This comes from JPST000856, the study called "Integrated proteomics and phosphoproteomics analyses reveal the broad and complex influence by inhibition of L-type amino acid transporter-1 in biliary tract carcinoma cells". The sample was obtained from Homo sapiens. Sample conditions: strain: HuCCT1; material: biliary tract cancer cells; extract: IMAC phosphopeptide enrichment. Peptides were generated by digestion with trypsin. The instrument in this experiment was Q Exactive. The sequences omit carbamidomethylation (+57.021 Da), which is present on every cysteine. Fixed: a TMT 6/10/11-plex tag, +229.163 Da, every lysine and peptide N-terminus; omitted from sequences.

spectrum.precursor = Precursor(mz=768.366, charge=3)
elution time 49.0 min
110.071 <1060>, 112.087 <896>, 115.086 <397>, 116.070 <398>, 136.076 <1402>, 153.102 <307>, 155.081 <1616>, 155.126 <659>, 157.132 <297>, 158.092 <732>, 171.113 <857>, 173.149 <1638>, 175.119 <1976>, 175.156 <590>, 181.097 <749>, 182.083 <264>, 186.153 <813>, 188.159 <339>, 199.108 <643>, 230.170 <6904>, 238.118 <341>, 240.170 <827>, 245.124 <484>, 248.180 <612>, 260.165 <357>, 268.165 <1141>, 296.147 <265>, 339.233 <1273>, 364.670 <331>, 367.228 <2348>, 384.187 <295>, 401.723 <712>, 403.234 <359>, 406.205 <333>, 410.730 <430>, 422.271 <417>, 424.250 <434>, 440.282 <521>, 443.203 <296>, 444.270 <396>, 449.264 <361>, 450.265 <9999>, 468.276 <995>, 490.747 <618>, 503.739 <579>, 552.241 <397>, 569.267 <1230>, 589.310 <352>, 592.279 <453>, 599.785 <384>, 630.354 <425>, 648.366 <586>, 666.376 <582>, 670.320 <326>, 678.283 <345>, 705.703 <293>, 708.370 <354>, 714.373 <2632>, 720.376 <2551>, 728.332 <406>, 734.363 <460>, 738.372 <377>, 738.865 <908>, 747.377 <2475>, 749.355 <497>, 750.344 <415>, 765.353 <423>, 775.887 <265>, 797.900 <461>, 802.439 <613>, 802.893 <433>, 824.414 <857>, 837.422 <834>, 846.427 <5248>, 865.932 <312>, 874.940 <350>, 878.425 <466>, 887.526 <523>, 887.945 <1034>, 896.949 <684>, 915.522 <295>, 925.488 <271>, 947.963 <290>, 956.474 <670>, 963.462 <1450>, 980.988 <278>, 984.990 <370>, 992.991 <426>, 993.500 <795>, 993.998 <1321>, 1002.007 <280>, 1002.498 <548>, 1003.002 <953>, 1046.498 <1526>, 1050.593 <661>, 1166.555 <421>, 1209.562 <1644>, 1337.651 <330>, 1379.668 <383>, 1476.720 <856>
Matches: {"HT[+79.9663]PTPGIYM[+15.9949]GRPTYGSSR": 0.65, "HTPT[+79.9663]PGIYM[+15.9949]GRPTYGSSR": 0.30}
Too few site-determining ions to place the modification firmly.
Protein: Transformer-2 protein homolog beta (TRA2B, P62995); Position in protein: 200-217; Species: Homo sapiens
Fragment ions, taking the likeliest candidate: 110.071 = imm(H); 112.087 = imm(R-NH3); 136.076 = imm(Y); 158.092 = y1-NH3; 175.119 = y1; 230.170 = cleaved tag; 245.124 = y2-NH3; 268.165 = int PGI; 339.233 = a1; 364.670 = b4-H2O²⁺; 367.228 = b1; 384.187 = y7²⁺; 401.723 = b6-H3PO4²⁺; 406.205 = y4; 450.265 = b2-H3PO4; 490.747 = y9²⁺; 552.241 = y5-NH3; 569.267 = y5; 648.366 = b4-H3PO4; 670.320 = y6; 728.332 = b4-H2O; 749.355 = y7-H2O; 750.344 = y7-NH3; 802.439 = b6-H3PO4; 846.427 = y16-CH4SO²⁺; 878.425 = y16²⁺; 915.522 = b7-H3PO4; 963.462 = y9-NH3